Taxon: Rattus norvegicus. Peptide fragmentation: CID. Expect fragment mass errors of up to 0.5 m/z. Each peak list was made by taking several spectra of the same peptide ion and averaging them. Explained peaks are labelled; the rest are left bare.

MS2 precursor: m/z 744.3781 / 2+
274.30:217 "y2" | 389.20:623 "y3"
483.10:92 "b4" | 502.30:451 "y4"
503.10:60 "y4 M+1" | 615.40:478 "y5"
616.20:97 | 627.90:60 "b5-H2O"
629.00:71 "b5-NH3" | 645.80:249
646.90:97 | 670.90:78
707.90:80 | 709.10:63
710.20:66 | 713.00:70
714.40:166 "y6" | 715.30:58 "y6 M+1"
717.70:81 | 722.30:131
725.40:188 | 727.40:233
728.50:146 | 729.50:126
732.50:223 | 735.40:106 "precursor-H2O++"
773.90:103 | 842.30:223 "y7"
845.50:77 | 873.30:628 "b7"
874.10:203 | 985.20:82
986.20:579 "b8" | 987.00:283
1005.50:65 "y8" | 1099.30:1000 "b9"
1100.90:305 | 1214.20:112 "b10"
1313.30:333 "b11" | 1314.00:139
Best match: Q(pyro)NQEYQVLLDVR
Confidence: almost certain, 99%
Not ruled out: none
Molecular formula: C65H102N18O22
Calculated monoisotopic mass: 1486.7416 Da